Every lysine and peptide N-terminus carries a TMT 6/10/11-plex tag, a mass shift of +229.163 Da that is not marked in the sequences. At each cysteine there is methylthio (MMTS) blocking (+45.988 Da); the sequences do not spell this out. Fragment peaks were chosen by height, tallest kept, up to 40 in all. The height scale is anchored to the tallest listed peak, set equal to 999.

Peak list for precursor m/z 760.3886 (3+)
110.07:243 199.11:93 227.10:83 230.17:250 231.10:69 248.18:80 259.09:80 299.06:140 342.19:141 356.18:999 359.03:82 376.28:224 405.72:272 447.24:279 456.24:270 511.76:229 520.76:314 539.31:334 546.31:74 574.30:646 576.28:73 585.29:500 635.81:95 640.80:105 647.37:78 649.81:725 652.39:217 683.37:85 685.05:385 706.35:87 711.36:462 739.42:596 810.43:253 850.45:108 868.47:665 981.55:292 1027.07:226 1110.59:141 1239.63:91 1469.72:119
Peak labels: 376.28 is y1, 539.31 is y2, 652.39 is y3, 739.42 is y4, 868.47 is y5, 981.55 is y6, 1110.59 is y7, 1239.63 is y8, 1469.72 is y10, 574.30 is b4, 711.36 is b5, 356.18 is b5 2+, 810.43 is b6, 405.72 is b6 2+, 456.24 is b7 2+, 520.76 is b8 2+, 585.29 is b9 2+, 649.81 is b10 2+, 706.35 is b11 2+, 850.45 is y5-H2O, 447.24 is b7-H2O 2+, 511.76 is b8-H2O 2+, 576.28 is b9-H2O 2+, 640.80 is b10-H2O 2+, 546.31 is a4, 683.37 is a5, 231.10 is internal TE, 259.09 is internal EE, 110.07 is immonium H, 230.17 is intact tag
Possible identities:
  ASGEHVTEEEIESLM(diox)K | fairly high
Formula: C90[13C]8H161N21[15N]2O36S | Monoisotopic mass: 2278.1404 Da | Matched intensity: 86% | From protein: Troponin C, skeletal muscle (Tnnc2, P20801) | Residues: 122-137 | Taxon: Mus musculus

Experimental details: This one is from Mus musculus. The sample: strain: C57BL/6J; material: quadriceps muscle; extract: TiO2 phosphopeptide enrichment (acetyl-lysine flow-through); sex: male; mixed groups: young, aged, aged + Corylin, pooled reference. Proteins were cut into peptides with trypsin. Spectra were acquired on Orbitrap Fusion Lumos.